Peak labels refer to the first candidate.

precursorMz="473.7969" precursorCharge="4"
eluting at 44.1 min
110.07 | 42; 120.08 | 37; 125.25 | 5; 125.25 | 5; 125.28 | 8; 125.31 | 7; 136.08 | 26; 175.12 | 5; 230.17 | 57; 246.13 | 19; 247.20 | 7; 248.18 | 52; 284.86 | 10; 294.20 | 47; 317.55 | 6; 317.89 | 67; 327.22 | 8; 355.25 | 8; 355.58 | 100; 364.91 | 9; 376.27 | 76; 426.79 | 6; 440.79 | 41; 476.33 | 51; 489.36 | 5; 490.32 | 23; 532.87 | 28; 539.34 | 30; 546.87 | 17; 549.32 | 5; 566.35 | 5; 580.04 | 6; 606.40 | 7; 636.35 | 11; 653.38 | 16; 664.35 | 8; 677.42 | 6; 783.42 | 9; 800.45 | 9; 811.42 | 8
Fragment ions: {"110.07": "imm. H", "120.08": "imm. F", "136.08": "imm. Y", "230.17": "tag ion", "294.20": "b3^3+", "327.22": "b4^3+", "364.91": "b5^3+", "376.27": "y1", "440.79": "b3^2+", "490.32": "b4^2+", "539.34": "y2", "546.87": "b5^2+", "636.35": "y3-NH3", "653.38": "y3", "677.42": "b7^2+", "783.42": "y4-NH3", "800.45": "y4"}
Potential peptides:
1. [TMT6plex]-K[TMT6plex]VH[Carbamidomethyl]VIFNYK[TMT6plex]: fair

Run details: The sample under study is from Gadus morhua. Experimental condition: material: liver. The protein sample was treated with trypsin for digestion. Which instrument and fragmentation? Q Exactive and HCD.